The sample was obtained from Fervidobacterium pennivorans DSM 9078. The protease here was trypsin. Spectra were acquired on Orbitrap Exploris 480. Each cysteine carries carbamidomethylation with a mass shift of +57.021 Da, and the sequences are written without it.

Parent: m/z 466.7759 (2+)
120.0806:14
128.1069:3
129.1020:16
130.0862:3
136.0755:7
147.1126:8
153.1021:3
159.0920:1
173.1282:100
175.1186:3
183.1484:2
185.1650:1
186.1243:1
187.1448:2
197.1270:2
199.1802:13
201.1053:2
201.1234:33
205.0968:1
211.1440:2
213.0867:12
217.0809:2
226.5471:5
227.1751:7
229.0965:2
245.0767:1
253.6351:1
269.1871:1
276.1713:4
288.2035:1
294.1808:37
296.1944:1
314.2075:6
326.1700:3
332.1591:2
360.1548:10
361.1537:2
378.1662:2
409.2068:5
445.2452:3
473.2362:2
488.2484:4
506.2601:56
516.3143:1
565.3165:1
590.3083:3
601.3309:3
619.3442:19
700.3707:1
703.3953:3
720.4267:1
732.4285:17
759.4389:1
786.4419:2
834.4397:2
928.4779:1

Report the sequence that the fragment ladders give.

The precursor has m/z 466.7759 and charge 2+, which gives a neutral mass of 931.537 Da.

y series, read from the C-terminus, starting from water plus a proton (19.018):
y1 147.1126: +128.0948 = K
y2 294.1808: +147.0682 = F
y3 409.2068: +115.0260 = D
y4 506.2601: +97.0533 = P
y5 619.3442: +113.0841 = L/I
y6 732.4285: +113.0843 = L/I
Intact peptide (MH+) less the final y ion: 200.12 = possibly L/I + S, or T + V (order not shown)

b ladder (N-terminus first), start = proton (1.007):
b2 201.1234: +200.1161 = possibly L/I + S, or T + V (order not shown)
b3 314.2075: +113.0841 = L/I
b? 786.4419: +472.2344 = residues left unassigned
From the last b ion up to MH+ less water: 128.09 = K

Reading, N- to C-terminus: <gap 200.1161>LLPDFK (unresolved stretches are given as masses). Each L may be isoleucine.

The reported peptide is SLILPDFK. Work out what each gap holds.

SL accounts for the 200.1161 gap (calc. 200.116).
Whole peptide: calculated 931.538 Da, measured 931.537.

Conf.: firm
Explained peaks: y1 (147.1126), y2 (294.1808), y3 (409.2068), y4 (506.2601), y4^2 (253.6351), y5 (619.3442), y6 (732.4285), b2 (201.1234), b3 (314.2075), b7 (786.4419), y1-H2O (129.1020), y1-NH3 (130.0862), y2-H2O (276.1713), y4-H2O (488.2484), y5-H2O (601.3309), b3-H2O (296.1944), a2 (173.1282), int LP-CO (183.1484), int LI-CO (199.1802), int LP (211.1440), int PD (213.0867), int LI (227.1751), int LPD (326.1700), int PDF (360.1548), int LPDF (473.2362), immonium F (120.0806)